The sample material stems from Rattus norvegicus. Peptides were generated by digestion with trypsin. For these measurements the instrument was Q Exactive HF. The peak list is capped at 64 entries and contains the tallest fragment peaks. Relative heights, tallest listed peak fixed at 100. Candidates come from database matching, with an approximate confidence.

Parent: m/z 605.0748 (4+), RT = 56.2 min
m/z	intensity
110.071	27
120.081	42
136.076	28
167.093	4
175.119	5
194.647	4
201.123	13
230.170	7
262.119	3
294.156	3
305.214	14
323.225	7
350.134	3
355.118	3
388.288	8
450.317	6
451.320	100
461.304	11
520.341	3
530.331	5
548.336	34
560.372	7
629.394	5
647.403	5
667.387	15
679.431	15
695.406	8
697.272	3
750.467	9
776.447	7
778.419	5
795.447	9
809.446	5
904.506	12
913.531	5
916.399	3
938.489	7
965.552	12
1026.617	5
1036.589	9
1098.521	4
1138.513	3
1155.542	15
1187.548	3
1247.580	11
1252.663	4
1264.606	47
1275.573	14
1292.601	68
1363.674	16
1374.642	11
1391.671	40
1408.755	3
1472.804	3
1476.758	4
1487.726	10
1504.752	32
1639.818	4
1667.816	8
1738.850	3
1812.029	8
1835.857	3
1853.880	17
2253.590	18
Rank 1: DK[TMTpro]FNEC[Carbamidomethyl]GHVLYADIK[TMTpro]
Confidence: 0.99
Mods: a TMTpro tag on K2, carbamidomethylation on C6 and a TMTpro tag on K15 | Calculated monoisotopic mass: 2416.2706 Da | Error: -0.2 ppm | Backbone bonds with an ion: 13 of 14 | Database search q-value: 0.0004 | Order taken from the database: D1-K2
Matched peaks:
* 110.071 = H immonium
* 120.081 = F immonium
* 136.076 = Y immonium
* 262.119 = internal FN
* 294.156 = internal GHV
* 305.214 = cleaved tag
* 350.134 = internal YAD
* 355.118 = internal C[Carbamidomethyl]GH
* 451.320 = y1
* 520.341 = a2
* 530.331 = b2-18
* 548.336 = b2
* 679.431 = y3
* 695.406 = b3
* 750.467 = y4
* 809.446 = b4
* 913.531 = y5
* 938.489 = b5
* 1026.617 = y6
* 1098.521 = b6
* 1138.513 = b7-17
* 1155.542 = b7
* 1264.606 = a8
* 1275.573 = b8-17
* 1292.601 = b8
* 1363.674 = a9
* 1374.642 = b9-17
* 1391.671 = b9
* 1476.758 = a10
* 1487.726 = b10-17
* 1504.752 = b10
* 1639.818 = a11
* 1667.816 = b11
* 1738.850 = b12
* 1835.857 = b13-18
* 1853.880 = b13